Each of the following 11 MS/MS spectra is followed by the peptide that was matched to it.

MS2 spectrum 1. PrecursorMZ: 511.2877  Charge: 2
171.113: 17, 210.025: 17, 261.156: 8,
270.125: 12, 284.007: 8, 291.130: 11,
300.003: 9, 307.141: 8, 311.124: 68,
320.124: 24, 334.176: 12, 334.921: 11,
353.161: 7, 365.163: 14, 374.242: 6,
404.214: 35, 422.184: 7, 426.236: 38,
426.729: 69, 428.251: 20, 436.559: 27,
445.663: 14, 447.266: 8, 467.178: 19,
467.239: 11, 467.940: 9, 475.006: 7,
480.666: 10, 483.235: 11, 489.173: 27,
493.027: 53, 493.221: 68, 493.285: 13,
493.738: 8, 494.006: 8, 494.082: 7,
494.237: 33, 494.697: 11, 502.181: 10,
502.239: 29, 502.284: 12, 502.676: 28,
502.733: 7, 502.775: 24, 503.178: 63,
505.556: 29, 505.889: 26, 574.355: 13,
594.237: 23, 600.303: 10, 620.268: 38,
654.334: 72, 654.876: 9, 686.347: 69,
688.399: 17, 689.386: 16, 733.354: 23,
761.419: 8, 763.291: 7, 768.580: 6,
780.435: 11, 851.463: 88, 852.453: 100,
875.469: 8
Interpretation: AVYNSILNK
Estimated confidence: 99%
Competing matches: none in contention
Theoretical neutral mass: 1020.5604 Da
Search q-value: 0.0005
Precursor neutral mass: 1020.561 Da
Peak labels: b2 171.113 | y2 261.156 | b3 334.176 | y3 374.242 | y7++ 426.236 | prec-H2O++ 502.284 | prec-NH3++ 502.775 | y5 574.355 | y6 688.399 | b7 761.419 | y7 851.463 | b8 875.469

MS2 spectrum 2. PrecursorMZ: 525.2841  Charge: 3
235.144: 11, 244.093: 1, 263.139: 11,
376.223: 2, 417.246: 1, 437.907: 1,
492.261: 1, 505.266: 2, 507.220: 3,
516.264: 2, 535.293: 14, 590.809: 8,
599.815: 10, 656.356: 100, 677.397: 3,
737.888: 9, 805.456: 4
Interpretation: VYIEPLTHDFIAR
Estimated confidence: 90%
Competing matches: none in contention
Theoretical neutral mass: 1572.8300 Da
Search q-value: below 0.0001
Precursor neutral mass: 1572.830 Da
Peak labels: a2 235.144 | b2 263.139 | b3 376.223 | y11+++ 437.907 | y12+++ 492.261 | b4 505.266 | y9++ 535.293 | y10-H2O++ 590.809 | y10++ 599.815 | y11++ 656.356 | y12++ 737.888

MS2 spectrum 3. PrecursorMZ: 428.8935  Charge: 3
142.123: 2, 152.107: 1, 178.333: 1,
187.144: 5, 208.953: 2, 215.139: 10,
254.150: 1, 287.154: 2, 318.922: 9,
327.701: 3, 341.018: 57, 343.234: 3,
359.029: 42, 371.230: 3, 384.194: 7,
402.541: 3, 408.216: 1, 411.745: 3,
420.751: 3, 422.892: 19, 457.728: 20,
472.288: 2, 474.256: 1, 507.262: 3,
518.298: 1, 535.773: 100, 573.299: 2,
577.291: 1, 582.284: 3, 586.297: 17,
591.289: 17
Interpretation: LTGVFGHPVSDR
Estimated confidence: 99%
Competing matches: none in contention
Theoretical neutral mass: 1283.6622 Da
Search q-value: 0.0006
Precursor neutral mass: 1283.659 Da
Peak labels: a2 187.144 | b2 215.139 | b3-H2O 254.150 | y5++ 287.154 | a4 343.234 | b4 371.230 | y7++ 384.194 | prec-H2O+++ 422.892 | y8++ 457.728 | y9++ 507.262 | b5 518.298 | y10++ 535.773 | y5 573.299 | y11-H2O++ 577.291 | y11++ 586.297

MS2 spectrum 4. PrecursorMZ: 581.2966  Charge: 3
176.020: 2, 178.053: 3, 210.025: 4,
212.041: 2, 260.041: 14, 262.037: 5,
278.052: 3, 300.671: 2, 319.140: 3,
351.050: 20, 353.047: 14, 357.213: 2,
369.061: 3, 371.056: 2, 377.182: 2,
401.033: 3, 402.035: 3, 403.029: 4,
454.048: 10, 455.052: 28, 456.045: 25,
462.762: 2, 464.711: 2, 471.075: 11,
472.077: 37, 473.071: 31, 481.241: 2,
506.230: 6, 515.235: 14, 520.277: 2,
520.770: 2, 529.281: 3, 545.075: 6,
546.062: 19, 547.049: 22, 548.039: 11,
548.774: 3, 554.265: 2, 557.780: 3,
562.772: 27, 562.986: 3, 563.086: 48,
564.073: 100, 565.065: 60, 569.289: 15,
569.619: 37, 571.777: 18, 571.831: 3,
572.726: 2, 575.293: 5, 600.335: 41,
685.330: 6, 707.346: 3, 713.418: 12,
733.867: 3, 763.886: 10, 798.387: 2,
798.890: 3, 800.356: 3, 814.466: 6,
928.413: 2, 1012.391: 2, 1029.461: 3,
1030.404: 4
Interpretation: HTLEGFDQTLPNLEK
Estimated confidence: 99%
Competing matches: none in contention
Theoretical neutral mass: 1740.8683 Da
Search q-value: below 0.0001
Precursor neutral mass: 1740.868 Da
Peak labels: y5++ 300.671 | y6++ 357.213 | y8-H2O++ 462.762 | b8++ 464.711 | b4 481.241 | b9-H2O++ 506.230 | b9++ 515.235 | y9-H2O++ 520.277 | y9-NH3++ 520.770 | y9++ 529.281 | b10-H2O++ 562.772 | b10++ 571.777 | prec-H2O+++ 575.293 | y5 600.335 | b6 685.330 | y6 713.418 | b13++ 733.867 | b14++ 798.387 | b14++ 13C 798.890 | b7 800.356 | y7 814.466 | b8 928.413 | b9 1029.461

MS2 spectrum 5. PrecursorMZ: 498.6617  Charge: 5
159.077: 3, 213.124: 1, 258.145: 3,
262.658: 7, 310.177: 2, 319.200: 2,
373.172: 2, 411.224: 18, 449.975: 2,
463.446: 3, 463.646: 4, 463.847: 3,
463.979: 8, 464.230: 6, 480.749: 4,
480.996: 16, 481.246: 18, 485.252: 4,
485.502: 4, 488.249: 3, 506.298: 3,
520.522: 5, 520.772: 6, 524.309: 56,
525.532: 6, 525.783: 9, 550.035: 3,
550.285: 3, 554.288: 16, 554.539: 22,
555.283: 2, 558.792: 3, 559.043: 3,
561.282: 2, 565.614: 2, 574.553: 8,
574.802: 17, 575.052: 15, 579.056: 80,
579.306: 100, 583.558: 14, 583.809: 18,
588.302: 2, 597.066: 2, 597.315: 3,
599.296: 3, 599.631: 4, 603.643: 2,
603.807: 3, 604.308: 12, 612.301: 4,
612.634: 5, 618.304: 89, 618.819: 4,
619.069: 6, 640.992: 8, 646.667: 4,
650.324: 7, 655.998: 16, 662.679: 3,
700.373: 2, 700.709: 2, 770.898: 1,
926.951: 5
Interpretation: SAVDLPIHLHTHDTSGNGLLTYK
Estimated confidence: 90%
Competing matches: none in contention
Theoretical neutral mass: 2488.2710 Da
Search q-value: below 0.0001
Precursor neutral mass: 2488.272 Da
Peak labels: b2 159.077 | b3 258.145 | y4++ 262.658 | y2 310.177 | y5++ 319.200 | b4 373.172 | y3 411.224 | y4-H2O 506.298 | y4 524.309 | b16+++ 561.282 | b17+++ 599.296 | b17+++ 13C 599.631 | b18+++ 618.304 | b19+++ 655.998 | b18++ 926.951

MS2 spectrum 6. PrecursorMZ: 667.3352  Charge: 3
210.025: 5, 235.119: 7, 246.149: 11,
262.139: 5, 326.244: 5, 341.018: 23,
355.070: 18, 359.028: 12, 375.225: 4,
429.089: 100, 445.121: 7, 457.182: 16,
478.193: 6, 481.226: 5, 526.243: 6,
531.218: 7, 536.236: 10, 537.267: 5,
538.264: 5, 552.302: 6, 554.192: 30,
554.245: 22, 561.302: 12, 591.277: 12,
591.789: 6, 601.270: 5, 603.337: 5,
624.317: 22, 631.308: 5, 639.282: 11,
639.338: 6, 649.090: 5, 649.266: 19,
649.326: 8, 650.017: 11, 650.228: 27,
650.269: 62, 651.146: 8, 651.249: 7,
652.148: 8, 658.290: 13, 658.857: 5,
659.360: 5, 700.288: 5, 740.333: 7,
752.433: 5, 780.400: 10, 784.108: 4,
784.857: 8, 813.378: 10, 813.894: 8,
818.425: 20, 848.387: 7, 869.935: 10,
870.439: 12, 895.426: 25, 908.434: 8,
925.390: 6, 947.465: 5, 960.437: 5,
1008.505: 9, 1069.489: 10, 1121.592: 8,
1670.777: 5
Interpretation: IAVMTDSTSYLSQDLIDK
Estimated confidence: 90%
Competing matches: none in contention
Theoretical neutral mass: 1998.9820 Da
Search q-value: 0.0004
Precursor neutral mass: 1998.984 Da
Peak labels: y2 262.139 | y3 375.225 | y5 603.337 | b6 631.308 | y14-NH3++ 784.857 | y7 818.425 | y16++ 908.434 | b10 1069.489

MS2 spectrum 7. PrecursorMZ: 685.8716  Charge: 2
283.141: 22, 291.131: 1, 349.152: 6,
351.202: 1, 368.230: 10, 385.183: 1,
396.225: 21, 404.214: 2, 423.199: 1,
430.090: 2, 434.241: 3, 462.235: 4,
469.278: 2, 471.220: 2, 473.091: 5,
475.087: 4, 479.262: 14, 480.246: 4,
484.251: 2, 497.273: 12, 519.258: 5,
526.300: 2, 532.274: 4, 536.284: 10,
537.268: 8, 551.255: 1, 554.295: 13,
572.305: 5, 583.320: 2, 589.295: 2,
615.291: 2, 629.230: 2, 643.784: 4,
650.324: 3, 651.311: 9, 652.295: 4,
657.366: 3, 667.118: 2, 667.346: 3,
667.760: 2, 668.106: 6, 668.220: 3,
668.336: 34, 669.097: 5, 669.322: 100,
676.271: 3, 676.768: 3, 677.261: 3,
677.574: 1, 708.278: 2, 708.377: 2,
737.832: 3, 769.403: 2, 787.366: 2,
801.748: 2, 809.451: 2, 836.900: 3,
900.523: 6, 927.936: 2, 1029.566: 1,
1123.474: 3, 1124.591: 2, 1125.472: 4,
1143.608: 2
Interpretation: INNEPLLMDIAK
Estimated confidence: 90%
Competing matches: none in contention
Theoretical neutral mass: 1369.7275 Da
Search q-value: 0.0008
Precursor neutral mass: 1369.729 Da
Peak labels: b4 471.220 | y10++ 572.305 | y8 900.523 | y9 1029.566 | y10 1143.608

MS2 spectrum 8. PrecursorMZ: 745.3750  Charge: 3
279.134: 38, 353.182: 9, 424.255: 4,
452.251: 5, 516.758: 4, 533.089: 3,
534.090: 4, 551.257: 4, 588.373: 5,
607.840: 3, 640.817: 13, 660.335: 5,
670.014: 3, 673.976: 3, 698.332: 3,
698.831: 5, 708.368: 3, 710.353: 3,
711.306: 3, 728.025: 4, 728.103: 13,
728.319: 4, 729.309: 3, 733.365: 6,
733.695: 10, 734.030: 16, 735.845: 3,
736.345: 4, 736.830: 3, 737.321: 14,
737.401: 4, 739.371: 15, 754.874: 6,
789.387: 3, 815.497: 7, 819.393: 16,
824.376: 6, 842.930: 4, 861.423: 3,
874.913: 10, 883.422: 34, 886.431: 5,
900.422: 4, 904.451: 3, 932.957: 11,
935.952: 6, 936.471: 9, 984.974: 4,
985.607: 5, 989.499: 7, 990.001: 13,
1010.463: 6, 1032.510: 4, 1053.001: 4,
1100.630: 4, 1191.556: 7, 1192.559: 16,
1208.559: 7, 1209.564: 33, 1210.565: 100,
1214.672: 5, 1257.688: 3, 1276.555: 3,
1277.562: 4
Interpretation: QQLVQELDTFYNHAEAVTK
Estimated confidence: 90%
Competing matches: none in contention
Theoretical neutral mass: 2233.1015 Da
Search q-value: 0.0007
Precursor neutral mass: 2233.103 Da
Peak labels: b3-NH3 353.182 | b4-NH3 452.251 | y9++ 516.758 | y11++ 640.817 | y12++ 698.332 | b6-H2O 708.368 | y7-H2O 737.401 | prec-H2O+++ 739.371 | y13++ 754.874 | y14++ 819.393 | y15-NH3++ 874.913 | y15++ 883.422 | b15-NH3++ 900.422 | y16++ 932.957 | b8-H2O 936.471 | b17-H2O++ 984.974 | y17++ 989.499 | y17++ 13C 990.001 | y9 1032.510

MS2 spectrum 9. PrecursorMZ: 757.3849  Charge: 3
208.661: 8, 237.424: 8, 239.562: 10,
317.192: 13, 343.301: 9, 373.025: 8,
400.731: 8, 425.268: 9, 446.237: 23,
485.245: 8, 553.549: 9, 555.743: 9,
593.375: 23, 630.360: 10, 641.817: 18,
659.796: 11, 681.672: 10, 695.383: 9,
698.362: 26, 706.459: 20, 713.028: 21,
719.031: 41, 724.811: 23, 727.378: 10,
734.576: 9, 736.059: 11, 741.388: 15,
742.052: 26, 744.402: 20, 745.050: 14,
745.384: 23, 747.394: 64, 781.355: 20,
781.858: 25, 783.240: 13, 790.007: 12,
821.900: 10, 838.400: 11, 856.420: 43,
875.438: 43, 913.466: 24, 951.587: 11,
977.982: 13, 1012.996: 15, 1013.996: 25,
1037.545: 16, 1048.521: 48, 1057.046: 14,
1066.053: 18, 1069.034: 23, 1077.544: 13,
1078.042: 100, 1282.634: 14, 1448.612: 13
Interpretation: NPILAWDLNMGGLMNALEAAR
Estimated confidence: 90%
Competing matches: none in contention
Theoretical neutral mass: 2269.1347 Da
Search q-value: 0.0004
Precursor neutral mass: 2269.133 Da
Peak labels: y3 317.192 | y4 446.237 | y6 630.360 | b6 695.383 | y7-NH3 727.378 | y7 744.402 | y8 875.438 | b9 1037.545 | b12 1282.634

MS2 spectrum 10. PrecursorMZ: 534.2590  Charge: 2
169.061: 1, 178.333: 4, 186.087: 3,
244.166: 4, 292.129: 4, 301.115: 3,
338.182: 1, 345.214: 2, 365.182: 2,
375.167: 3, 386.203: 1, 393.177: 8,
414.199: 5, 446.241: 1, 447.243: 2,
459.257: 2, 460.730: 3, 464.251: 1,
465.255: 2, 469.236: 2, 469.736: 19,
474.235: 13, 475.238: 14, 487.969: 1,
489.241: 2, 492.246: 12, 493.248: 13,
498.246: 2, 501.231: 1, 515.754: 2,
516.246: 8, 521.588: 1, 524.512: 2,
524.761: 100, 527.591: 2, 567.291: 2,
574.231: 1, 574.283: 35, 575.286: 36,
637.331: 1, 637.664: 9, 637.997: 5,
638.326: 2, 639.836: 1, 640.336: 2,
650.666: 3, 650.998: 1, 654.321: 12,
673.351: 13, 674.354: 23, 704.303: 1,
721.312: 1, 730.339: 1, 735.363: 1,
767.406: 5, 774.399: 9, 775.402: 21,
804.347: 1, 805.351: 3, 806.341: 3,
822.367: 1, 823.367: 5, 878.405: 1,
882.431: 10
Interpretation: NADISQTYR
Estimated confidence: 90%
Competing matches: none in contention
Theoretical neutral mass: 1066.5043 Da
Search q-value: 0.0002
Precursor neutral mass: 1066.503 Da
Peak labels: b2-NH3 169.061 | b2 186.087 | b3 301.115 | y2 338.182 | a4 386.203 | b4 414.199 | b5 501.231 | y4 567.291 | y5 654.321 | b7 730.339 | y6 767.406 | y7 882.431

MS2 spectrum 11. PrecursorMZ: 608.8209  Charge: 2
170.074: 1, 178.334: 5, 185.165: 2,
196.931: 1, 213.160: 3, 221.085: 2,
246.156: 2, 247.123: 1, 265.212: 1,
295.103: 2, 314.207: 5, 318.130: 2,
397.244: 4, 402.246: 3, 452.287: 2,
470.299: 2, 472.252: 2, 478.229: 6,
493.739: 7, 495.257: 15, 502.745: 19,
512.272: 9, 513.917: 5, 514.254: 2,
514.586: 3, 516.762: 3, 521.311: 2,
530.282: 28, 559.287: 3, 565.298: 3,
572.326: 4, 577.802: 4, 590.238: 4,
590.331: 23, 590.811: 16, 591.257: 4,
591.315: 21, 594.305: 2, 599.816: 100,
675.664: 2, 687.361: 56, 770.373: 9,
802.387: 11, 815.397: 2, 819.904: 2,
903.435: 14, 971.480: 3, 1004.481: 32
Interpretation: VLTTDPGMGVAR
Estimated confidence: 99%
Competing matches: none in contention
Theoretical neutral mass: 1215.6282 Da
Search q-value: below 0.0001
Precursor neutral mass: 1215.627 Da
Peak labels: a2 185.165 | b2 213.160 | y2 246.156 | b3 314.207 | internal-TTD 318.130 | b4-H2O 397.244 | y4 402.246 | y10-H2O++ 493.739 | y10++ 502.745 | b5-H2O 512.272 | b5 530.282 | y11++ 559.287 | prec-H2O++ 599.816 | y7 687.361 | y8 802.387 | b8 815.397 | y9 903.435 | b10 971.480 | y10 1004.481

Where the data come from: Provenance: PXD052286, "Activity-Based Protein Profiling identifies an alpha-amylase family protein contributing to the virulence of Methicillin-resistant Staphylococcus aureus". The material is from Staphylococcus aureus. Sample details: strain: USA300 JE2; material: cells; medium: tryptic soy agar with 100 mM MgCl2; time: 24 h growth; extract: streptavidin enrichment of probe-labelled proteins. Proteins were proteolysed with trypsin. Setup: LTQ Orbitrap, CID.